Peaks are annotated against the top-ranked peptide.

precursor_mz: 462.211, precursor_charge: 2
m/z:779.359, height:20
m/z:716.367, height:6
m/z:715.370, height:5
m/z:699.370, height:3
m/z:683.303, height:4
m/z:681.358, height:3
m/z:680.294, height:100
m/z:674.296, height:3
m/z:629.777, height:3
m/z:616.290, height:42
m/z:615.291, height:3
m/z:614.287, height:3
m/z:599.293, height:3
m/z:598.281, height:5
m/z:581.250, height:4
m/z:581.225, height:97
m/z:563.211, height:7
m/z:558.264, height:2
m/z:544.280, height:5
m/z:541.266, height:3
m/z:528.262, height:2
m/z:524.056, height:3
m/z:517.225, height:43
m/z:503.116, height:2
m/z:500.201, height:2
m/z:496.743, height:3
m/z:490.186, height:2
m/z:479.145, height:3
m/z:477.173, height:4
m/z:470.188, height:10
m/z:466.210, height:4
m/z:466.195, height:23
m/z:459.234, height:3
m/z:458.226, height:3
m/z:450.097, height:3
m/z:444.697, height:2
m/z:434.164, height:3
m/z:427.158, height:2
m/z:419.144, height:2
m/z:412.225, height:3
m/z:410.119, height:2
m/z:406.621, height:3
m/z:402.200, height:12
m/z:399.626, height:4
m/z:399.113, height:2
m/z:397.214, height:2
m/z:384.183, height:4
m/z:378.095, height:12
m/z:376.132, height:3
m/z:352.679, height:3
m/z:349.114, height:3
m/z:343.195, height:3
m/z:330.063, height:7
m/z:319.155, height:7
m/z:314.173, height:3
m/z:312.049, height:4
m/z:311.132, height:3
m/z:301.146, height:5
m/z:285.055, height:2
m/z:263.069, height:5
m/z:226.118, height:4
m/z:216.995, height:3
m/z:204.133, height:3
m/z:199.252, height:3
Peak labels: 204.133 = y2; 226.118 = b3-18; 263.069 = DM[Oxidation] internal; 301.146 = y3-18; 314.173 = VVD internal; 319.155 = y3; 343.195 = b4; 378.095 = DM[Oxidation]D internal; 402.200 = y4-64; 458.226 = b5; 466.195 = y4; 517.225 = y5-64; 563.211 = y5-18; 581.225 = y5; 616.290 = y6-64; 680.294 = y6; 779.359 = y7
Rank 1: GSVVDM[Oxidation]DGK
Chance of being right: 99%
Could also be: none close
Monoisotopic mass: 922.4066 Da | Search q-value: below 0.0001 | Source protein: Elongation factor P (efp, B8H1A0) | Position in protein: 11-19 | Protein's organism: Caulobacter vibrioides | Order not shown by the fragments: G1-S2, G8-K9

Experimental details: The material is from Caulobacter vibrioides NA1000. Conditions of this sample: strain: NA1000; material: whole cells. Proteolysis: trypsin. Acquired on timsTOF Pro.